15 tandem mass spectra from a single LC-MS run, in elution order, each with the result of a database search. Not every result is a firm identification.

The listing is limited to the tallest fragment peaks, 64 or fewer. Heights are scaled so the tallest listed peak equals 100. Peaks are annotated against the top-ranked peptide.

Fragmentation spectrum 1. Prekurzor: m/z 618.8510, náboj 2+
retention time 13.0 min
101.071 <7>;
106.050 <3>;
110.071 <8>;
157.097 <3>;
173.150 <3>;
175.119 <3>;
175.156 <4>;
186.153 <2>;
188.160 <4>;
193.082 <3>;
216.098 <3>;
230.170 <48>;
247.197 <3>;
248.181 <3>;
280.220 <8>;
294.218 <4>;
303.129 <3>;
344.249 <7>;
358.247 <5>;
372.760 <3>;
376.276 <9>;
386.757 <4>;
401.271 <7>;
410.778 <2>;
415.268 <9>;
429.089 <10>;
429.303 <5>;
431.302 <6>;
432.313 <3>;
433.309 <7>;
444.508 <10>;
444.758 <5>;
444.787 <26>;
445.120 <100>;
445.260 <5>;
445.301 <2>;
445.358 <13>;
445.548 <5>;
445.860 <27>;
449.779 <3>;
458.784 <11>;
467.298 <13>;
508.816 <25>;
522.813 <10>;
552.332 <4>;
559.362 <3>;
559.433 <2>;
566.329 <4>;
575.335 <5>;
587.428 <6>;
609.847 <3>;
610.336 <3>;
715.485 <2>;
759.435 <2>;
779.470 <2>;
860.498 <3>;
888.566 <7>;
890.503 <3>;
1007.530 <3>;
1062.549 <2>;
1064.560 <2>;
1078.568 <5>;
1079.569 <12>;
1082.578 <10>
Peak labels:
mz,ion
106.050,y1 +S
193.082,y2 +S
587.428,b1 +[+229.1629]-K[+229.1629]
715.485,b2 +Q
415.268,b4^2 +GG
458.784,b5^2 +S
522.813,b6^2 +Q
566.329,b7^2 +S
303.129,y3-H2O
449.779,b5-H2O^2
559.433,a1
609.847,precursor-H2O^2
610.336,precursor-NH3^2
101.071,Q immonium
230.170,cleaved tag
Top hit: [+229.1629]-K[+229.1629]QGGSQSS (confidence 80%) or none of these (confidence 20%)

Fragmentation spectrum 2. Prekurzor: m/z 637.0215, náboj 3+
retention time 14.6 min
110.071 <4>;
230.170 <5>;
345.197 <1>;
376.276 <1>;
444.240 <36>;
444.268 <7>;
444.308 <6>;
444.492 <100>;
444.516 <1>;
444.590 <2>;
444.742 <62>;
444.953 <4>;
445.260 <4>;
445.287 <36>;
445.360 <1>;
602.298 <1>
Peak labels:
mz,ion
376.276,y1 +K[+229.1629]
345.197,b1 +[+229.1629]-D
602.298,b3 +QE
445.260,a2
110.071,H immonium
230.170,cleaved tag
Top hit: [+229.1629]-DQEHGHK[+229.1629]ENK[+229.1629] (confidence 65%) or none of these (confidence 35%)

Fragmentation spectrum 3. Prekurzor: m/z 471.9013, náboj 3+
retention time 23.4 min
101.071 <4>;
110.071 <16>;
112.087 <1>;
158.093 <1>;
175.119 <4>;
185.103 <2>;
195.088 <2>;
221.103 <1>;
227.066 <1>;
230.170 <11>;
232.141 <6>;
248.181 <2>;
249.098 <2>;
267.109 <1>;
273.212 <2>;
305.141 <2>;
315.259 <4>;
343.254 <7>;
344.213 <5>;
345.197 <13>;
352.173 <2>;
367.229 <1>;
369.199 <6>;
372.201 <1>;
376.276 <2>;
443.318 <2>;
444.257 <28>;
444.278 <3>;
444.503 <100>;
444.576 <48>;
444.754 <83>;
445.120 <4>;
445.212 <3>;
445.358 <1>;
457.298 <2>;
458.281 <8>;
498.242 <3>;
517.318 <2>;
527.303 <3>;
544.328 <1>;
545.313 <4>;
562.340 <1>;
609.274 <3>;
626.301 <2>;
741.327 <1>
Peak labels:
mz,ion
175.119,y1 +R
232.141,y2 +G
369.199,y3 +H
185.103,y3^2
498.242,y4 +E
626.301,y5 +Q
741.327,y6 +D
345.197,b1 +[+229.1629]-N[+0.9840]
458.281,b2 +L
545.313,b3 +S
158.093,y1-NH3
352.173,y3-NH3
609.274,y5-NH3
305.141,y5-NH3^2
527.303,b3-H2O
517.318,a3
101.071,Q immonium
110.071,H immonium
112.087,R-NH3 immonium
230.170,cleaved tag
Top hit: [+229.1629]-N[+0.9840]LSQDQEHGR (confidence 95%)

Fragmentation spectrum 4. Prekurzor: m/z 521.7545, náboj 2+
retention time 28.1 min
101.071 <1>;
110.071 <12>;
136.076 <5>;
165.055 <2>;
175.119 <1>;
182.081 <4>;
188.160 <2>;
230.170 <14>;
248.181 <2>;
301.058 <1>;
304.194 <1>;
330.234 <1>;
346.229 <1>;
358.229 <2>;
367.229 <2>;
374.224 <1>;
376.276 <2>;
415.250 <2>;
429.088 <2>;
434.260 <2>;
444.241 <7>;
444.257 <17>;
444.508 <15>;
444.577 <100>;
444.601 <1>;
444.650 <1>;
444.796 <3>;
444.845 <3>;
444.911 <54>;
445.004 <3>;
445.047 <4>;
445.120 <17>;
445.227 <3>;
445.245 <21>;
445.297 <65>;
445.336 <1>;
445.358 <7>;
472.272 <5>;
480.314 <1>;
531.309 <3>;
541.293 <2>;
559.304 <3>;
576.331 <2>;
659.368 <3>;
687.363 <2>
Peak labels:
mz,ion
182.081,y1 +Y
358.229,b1 +[+229.1629]-Q
415.250,b2 +G
472.272,b3 +G
559.304,b4 +S
687.363,b5 +Q
541.293,b4-H2O
330.234,a1
531.309,a4
659.368,a5
101.071,Q immonium
136.076,Y immonium
230.170,cleaved tag
Top hit: [+229.1629]-QGGSQSSY (confidence 85%) or none of these (confidence 15%)

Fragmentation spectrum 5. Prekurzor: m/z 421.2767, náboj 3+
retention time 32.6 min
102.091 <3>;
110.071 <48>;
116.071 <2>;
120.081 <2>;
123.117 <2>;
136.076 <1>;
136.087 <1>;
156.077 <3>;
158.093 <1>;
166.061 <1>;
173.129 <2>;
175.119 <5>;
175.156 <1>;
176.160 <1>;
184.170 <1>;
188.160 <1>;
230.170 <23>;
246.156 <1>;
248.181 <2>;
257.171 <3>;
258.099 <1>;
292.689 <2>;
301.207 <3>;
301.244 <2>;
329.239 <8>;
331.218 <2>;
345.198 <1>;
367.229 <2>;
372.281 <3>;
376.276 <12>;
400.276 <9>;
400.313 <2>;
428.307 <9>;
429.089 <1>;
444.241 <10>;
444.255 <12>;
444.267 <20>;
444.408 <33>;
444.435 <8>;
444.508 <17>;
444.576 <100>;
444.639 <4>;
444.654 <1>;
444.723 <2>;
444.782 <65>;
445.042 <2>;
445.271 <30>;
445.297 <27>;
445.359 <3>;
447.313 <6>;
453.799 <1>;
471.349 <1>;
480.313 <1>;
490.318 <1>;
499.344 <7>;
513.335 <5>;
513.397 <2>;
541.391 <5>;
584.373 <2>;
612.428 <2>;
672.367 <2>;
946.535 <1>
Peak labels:
mz,ion
376.276,y1 +K[+229.1629]
447.313,y2 +A
584.373,y3 +H
292.689,y3^2
329.239,b1 +[+229.1629]-V
301.244,a1
110.071,H immonium
230.170,cleaved tag
Top hit: [+229.1629]-VHLVHAK[+229.1629] (confidence 20%) or [+229.1629]-AVVLWSK[+229.1629] picked at isotope +1 (confidence 10%) or none of these (confidence 70%)
More than one sequence is compatible with the scan.

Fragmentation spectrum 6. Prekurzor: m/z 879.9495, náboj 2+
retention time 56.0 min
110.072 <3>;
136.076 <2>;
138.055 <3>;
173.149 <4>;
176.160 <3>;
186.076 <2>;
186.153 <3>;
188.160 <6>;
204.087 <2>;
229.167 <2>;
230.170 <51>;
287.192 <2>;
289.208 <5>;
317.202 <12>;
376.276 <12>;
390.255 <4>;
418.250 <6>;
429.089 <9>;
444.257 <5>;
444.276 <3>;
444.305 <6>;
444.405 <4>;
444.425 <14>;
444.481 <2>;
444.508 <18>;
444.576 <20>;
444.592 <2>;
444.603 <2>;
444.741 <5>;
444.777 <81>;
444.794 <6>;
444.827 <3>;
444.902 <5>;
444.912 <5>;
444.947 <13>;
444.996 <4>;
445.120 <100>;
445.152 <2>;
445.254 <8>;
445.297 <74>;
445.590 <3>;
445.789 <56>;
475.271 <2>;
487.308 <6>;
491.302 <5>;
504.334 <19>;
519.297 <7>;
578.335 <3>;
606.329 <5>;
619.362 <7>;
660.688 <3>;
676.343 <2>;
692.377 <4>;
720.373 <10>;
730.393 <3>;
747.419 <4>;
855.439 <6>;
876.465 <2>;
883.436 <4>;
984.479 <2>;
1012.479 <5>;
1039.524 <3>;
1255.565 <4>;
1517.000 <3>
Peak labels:
mz,ion
376.276,y1 +K[+229.1629]
504.334,y2 +Q
619.362,y3 +D
747.419,y4 +Q
876.465,y5 +E
1039.524,y6 +Y
317.202,b1 +[+229.1629]-S
418.250,b2 +T
519.297,b3 +T
606.329,b4 +S
720.373,b5 +N
883.436,b6 +Y
1012.479,b7 +E
1255.565,b9 +QD
487.308,y2-NH3
730.393,y4-NH3
289.208,a1
390.255,a2
491.302,a3
578.335,a4
692.377,a5
855.439,a6
984.479,a7
136.076,Y immonium
230.170,cleaved tag
Top hit: [+229.1629]-STTSNYEQDQK[+229.1629] (confidence 99%)

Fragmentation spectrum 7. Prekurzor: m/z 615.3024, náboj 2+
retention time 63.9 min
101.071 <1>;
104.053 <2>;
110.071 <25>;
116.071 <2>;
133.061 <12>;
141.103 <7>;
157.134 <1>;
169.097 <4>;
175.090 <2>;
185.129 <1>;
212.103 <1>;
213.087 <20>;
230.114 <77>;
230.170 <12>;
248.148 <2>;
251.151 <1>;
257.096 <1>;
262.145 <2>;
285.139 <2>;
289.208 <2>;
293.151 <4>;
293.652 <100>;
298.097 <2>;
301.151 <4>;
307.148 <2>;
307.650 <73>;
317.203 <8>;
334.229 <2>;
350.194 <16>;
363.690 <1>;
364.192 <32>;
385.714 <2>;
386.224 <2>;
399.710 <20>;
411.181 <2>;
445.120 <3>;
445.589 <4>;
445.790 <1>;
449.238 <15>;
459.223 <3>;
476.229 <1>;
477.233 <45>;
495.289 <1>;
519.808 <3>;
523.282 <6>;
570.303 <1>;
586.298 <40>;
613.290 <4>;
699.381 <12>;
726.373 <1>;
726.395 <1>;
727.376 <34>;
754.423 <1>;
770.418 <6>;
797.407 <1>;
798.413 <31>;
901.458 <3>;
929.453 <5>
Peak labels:
mz,ion
133.061,y1 +N
230.114,y2 +P
301.151,y3 +A
317.203,b1 +[+229.1629]-S
477.233,b2 +C[+57.0215]
727.376,b4 +HL
364.192,b4^2
798.413,b5 +A
399.710,b5^2
929.453,b6 +M
212.103,y2-H2O
213.087,y2-NH3
459.223,b2-H2O
289.208,a1
449.238,a2
586.298,a3
699.381,a4
770.418,a5
901.458,a6
141.103,AP-CO internal
157.134,LA-CO internal
169.097,AP internal
185.129,LA internal
251.151,HL internal
298.097,C[+57.0215]H internal
411.181,C[+57.0215]HL internal
104.053,M immonium
110.071,H immonium
230.170,cleaved tag
Top hit: [+229.1629]-SC[+57.0215]HLAMAPN (confidence 99%)

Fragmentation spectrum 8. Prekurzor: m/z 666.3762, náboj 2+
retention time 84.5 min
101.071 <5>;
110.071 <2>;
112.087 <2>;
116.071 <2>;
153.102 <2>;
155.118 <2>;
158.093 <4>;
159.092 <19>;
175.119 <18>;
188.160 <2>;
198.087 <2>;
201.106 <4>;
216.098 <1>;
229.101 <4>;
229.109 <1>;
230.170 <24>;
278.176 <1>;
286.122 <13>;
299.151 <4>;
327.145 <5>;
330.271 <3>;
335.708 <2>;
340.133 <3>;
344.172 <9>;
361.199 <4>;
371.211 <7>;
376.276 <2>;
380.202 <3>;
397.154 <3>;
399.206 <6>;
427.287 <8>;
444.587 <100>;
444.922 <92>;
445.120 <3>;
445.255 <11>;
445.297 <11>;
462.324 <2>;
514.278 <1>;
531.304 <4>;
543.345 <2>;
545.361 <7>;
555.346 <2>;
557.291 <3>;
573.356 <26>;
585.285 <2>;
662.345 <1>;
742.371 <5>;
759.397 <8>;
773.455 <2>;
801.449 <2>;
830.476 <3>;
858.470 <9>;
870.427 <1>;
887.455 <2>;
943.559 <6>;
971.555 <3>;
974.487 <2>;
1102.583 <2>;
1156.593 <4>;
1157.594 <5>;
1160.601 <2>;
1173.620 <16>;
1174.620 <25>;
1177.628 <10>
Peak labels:
mz,ion
175.119,y1 +R
361.199,y2 +W
531.304,y4 +GL
662.345,y5 +M
759.397,y6 +P
380.202,y6^2
887.455,y7 +Q
974.487,y8 +S
445.297,b2 +K[+229.1629]S
573.356,b3 +Q
335.708,b4^2 +P
801.449,b5 +M
858.470,b6 +G
971.555,b7 +L
158.093,y1-NH3
344.172,y2-NH3
514.278,y4-NH3
742.371,y6-NH3
870.427,y7-NH3
427.287,b2-H2O
555.346,b3-H2O
330.271,a1
545.361,a3
773.455,a5
830.476,a6
943.559,a7
286.122,PMG internal
399.206,PMGL internal
585.285,PMGLW internal
101.071,Q immonium
112.087,R-NH3 immonium
159.092,W immonium
230.170,cleaved tag
Top hit: K[+229.1629]SQPMGLWR (confidence 70%) or [+229.1629]-KSQPMGLWR (confidence 30%)
Too few site-determining ions to place the modification firmly.

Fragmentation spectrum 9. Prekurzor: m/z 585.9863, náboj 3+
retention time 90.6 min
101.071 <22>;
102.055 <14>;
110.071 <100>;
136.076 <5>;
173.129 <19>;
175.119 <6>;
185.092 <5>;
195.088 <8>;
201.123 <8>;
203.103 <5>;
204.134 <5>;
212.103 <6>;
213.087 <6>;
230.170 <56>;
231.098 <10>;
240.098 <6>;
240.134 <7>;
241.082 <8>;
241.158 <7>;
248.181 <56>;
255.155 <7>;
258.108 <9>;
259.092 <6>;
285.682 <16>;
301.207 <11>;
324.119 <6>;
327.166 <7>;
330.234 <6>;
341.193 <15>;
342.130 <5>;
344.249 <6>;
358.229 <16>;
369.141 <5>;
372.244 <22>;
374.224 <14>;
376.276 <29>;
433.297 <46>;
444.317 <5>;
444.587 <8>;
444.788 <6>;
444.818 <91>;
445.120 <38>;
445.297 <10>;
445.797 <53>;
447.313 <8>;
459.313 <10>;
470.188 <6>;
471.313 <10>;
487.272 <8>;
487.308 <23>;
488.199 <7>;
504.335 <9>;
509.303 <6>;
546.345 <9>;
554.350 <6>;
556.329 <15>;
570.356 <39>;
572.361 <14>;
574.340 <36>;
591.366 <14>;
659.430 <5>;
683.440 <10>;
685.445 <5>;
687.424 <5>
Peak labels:
mz,ion
376.276,y1 +K[+229.1629]
433.297,y2 +G
570.356,y3 +H
285.682,y3^2
683.440,y4 +I
240.134,b3-H2O
327.166,b4-H2O
488.199,QTEE internal
101.071,Q immonium
102.055,E immonium
110.071,H immonium
230.170,cleaved tag
Top hit: GSISIQTEEQIHGK[+229.1629] (confidence 75%) or none of these (confidence 25%)

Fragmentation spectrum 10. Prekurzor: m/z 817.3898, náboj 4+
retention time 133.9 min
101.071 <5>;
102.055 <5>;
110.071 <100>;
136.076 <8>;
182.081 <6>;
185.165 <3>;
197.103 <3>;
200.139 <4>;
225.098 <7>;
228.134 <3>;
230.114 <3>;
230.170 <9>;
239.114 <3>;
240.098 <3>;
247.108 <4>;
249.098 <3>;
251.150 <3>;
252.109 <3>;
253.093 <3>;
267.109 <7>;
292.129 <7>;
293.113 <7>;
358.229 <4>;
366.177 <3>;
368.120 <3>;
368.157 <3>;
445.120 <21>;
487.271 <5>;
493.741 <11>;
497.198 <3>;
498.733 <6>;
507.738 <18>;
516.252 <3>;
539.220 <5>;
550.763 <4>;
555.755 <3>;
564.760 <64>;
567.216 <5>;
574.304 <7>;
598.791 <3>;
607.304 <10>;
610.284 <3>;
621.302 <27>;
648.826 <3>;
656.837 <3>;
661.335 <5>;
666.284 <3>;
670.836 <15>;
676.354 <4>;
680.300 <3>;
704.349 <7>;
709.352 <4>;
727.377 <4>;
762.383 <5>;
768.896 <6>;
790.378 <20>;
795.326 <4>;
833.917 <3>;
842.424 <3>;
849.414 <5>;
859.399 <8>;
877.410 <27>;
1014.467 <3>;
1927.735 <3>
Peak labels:
mz,ion
182.081,y1 +Y
358.229,b1 +[+229.1629]-Q
487.271,b2 +E
574.304,b3 +S
661.335,b4 +S
790.378,b5 +E
877.410,b6 +S
1014.467,b7 +H
507.738,b7^2
564.760,b8^2 +N
621.302,b9^2 +I
670.836,b10^2 +V
727.377,b11^2 +I
842.424,b13^2 +TE
292.129,y2-H2O
293.113,y2-NH3
859.399,b6-H2O
498.733,b7-H2O^2
555.755,b8-H2O^2
768.896,b12-H2O^2
833.917,b13-NH3^2
762.383,a5
849.414,a6
197.103,SH-CO internal
200.139,NI-CO internal
225.098,SH internal
228.134,NI internal
230.114,TQ internal
239.114,EH-CO internal
249.098,EH-H2O internal
251.150,HL internal
252.109,HN internal
253.093,DH internal
267.109,EH internal
366.177,HEV internal
368.120,DDH internal
368.157,TEH internal
497.198,TEHE internal
101.071,Q immonium
102.055,E immonium
110.071,H immonium
136.076,Y immonium
230.170,cleaved tag
Top hit: [+229.1629]-QESSESHNIVITEHEVAQDDHLTQQY (confidence 99%)

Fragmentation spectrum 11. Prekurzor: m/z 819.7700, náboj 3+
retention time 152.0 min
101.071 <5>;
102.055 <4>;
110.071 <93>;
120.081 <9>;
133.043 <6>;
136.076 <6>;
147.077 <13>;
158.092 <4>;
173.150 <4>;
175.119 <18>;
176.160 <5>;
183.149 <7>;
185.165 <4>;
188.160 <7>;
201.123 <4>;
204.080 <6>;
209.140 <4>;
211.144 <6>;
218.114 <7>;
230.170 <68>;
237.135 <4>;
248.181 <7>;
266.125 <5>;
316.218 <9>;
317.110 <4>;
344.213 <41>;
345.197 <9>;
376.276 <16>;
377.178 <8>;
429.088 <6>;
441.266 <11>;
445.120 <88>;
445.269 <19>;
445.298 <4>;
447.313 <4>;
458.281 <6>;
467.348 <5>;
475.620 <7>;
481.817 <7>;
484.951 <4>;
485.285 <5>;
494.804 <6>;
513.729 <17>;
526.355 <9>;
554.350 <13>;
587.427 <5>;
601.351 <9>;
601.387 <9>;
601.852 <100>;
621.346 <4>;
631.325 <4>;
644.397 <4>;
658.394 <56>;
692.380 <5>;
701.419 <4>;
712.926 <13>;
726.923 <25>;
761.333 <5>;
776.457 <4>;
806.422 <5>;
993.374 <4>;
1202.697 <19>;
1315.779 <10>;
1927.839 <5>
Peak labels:
mz,ion
147.077,y1 +Q
218.114,y2 +A
587.427,b1 +[+229.1629]-K[+229.1629]
494.804,b4^2 +LQC[+57.0215]
1202.697,b6 +VD
601.852,b6^2
1315.779,b7 +L
658.394,b7^2
726.923,b8^2 +H
776.457,b9^2 +V
317.110,SND internal
101.071,Q immonium
110.071,H immonium
133.043,C(cam) immonium
230.170,cleaved tag
Top hit: [+229.1629]-K[+229.1629]LQC[+57.0215]VDLHVISNDVC[+57.0215]AQ (confidence 99%)

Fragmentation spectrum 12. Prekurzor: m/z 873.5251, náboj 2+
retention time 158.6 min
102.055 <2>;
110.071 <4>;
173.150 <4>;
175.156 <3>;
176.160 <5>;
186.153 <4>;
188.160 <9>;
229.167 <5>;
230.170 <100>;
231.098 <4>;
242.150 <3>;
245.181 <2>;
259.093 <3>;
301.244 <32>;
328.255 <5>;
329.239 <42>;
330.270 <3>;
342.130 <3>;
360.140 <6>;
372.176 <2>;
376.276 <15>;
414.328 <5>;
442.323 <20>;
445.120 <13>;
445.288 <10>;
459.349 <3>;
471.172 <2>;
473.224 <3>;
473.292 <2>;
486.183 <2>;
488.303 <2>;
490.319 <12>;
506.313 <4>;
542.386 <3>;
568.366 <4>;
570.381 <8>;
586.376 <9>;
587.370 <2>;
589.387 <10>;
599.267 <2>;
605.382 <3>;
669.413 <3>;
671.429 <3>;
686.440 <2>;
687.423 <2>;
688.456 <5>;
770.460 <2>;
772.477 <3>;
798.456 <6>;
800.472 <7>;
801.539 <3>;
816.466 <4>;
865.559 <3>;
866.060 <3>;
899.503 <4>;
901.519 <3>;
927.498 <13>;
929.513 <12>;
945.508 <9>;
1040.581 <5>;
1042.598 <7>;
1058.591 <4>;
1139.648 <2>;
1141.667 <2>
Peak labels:
mz,ion
376.276,y1 +K[+229.1629]
589.387,y3 +GR
688.456,y4 +V
816.466,b6
671.429,y4-NH3
798.456,b6-H2O
927.498,b7-NH3
Top hit: [+229.1629]-APGFTLQNVGRK[+229.1629] (confidence 55%) or none of these (confidence 45%)

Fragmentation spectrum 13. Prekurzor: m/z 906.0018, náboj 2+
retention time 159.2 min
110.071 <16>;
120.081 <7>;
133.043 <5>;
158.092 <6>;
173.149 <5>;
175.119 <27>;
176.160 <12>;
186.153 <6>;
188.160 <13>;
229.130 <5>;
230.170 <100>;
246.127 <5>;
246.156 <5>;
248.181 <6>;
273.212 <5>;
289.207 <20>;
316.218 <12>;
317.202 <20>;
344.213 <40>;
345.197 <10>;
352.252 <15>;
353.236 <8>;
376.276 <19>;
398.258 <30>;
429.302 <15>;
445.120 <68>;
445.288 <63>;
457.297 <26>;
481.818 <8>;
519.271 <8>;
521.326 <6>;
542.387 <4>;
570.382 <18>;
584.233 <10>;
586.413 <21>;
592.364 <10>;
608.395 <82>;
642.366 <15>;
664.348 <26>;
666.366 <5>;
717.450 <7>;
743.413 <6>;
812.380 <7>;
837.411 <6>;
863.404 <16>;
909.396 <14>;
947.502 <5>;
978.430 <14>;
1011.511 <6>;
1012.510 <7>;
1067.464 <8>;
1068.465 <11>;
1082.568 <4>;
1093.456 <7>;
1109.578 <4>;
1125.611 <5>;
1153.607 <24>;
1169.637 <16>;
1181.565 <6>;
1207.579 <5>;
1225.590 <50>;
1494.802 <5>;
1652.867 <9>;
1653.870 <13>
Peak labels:
mz,ion
376.276,y1 +K[+229.1629]
586.413,y3 +PI
1169.637,y8
1494.802,y11 +PID
317.202,b1 +[+229.1629]-S
642.366,b4 +PID
743.413,b5 +T
1225.590,b9
1207.579,b9-H2O
289.207,a1
120.081,F immonium
230.170,cleaved tag
Top hit: [+229.1629]-SPIDTFPTDPIK[+229.1629] and a sodium ion in place of a proton (+21.982 Da), position not fixed by the fragments (confidence 40%) or none of these (confidence 60%)

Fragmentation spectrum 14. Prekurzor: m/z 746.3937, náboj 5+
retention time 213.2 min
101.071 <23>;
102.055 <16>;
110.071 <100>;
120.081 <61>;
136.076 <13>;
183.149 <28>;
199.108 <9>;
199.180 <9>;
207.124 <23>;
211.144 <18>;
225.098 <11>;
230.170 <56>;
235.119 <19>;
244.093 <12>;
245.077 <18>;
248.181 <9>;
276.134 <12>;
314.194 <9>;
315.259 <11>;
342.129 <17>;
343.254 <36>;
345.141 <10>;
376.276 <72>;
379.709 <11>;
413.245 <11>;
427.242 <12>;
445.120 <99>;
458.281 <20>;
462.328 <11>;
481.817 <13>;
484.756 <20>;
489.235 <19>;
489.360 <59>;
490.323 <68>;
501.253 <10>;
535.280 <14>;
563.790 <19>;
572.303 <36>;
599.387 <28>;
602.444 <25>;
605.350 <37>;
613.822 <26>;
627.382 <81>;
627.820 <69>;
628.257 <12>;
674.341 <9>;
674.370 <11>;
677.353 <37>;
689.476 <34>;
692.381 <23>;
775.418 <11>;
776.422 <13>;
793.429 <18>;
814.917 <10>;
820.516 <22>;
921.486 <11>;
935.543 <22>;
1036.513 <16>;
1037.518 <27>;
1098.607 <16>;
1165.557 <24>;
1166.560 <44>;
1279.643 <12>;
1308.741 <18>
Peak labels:
mz,ion
376.276,y1 +K[+229.1629]
489.360,y2 +L
602.444,y3 +L
689.476,y4 +S
820.516,y5 +M
935.543,y6 +D
1098.607,y7 +Y
1308.741,y9 +PL
343.254,b1 +[+229.1629]-L
490.323,b2 +F
627.382,b3 +H
314.194,b3^2
427.242,b5^2 +PE
484.756,b6^2 +D
535.280,b7^2 +T
563.790,b8^2 +G
627.820,b9^2 +Q
677.353,b10^2 +V
814.917,b12^2 +FQ
315.259,a1
462.328,a2
599.387,a3
183.149,PL-CO internal
207.124,HP-CO internal
211.144,PL internal
225.098,SH internal
235.119,HP internal
245.077,ED internal
276.134,FQ internal
342.129,PED internal
489.235,PLYD internal
628.257,PEDTGQ internal
101.071,Q immonium
102.055,E immonium
110.071,H immonium
120.081,F immonium
136.076,Y immonium
230.170,cleaved tag
Top hit: [+229.1629]-LFHPEDTGQVFQVSHSFPHPLYDMSLLK[+229.1629] (confidence 99%)

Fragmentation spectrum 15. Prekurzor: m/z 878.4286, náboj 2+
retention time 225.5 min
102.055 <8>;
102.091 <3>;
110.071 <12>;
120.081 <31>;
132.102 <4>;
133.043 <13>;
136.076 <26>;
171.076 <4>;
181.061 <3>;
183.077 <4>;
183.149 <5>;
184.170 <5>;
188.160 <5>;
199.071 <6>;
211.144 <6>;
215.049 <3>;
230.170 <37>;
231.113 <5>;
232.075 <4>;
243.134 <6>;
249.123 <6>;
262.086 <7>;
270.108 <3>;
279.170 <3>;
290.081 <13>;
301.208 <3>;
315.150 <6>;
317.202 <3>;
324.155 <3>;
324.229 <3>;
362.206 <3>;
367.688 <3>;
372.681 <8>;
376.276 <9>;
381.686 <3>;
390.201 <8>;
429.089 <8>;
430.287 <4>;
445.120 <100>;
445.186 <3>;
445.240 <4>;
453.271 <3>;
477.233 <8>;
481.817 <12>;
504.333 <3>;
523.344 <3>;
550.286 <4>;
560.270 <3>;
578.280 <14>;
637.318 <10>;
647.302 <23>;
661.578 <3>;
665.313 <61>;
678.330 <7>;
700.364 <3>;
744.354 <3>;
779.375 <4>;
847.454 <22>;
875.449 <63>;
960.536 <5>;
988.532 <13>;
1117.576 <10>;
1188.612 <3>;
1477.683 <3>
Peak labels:
mz,ion
132.102,y1 +L
279.170,y2 +F
390.201,b1 +[+229.1629]-C[+57.0215]
477.233,b2 +S
578.280,b3 +T
665.313,b4 +S
875.449,b6 +PL
988.532,b7 +L
1117.576,b8 +E
1188.612,b9 +A
1477.683,b11 +C[+57.0215]E
560.270,b3-H2O
647.302,b4-H2O
744.354,b5-H2O
362.206,a1
550.286,a3
637.318,a4
847.454,a6
960.536,a7
324.229,PLL internal
453.271,PLLE internal
102.055,E immonium
120.081,F immonium
133.043,C(cam) immonium
230.170,cleaved tag
Top hit: [+229.1629]-C[+57.0215]STSPLLEAC[+57.0215]EFL (confidence 99%)

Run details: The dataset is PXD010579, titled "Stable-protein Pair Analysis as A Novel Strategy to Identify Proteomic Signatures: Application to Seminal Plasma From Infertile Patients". The specimen is from Homo sapiens. The study sought seminal plasma proteome signatures of infertile men grouped by semen parameters (normozoospermic, asthenozoospermic, oligozoospermic, azoospermic; 4 each). It used TMT 10-plex quantification in two multiplex pools, each with 8 patient samples plus a pooled internal control, and analysed stable-protein pairs. The single deposited run is one multiplexed pool mixing several patient groups. Experimental condition: material: seminal plasma. Proteolysis was carried out with trypsin. Spectra were recorded on LTQ Orbitrap Velos using HCD fragmentation.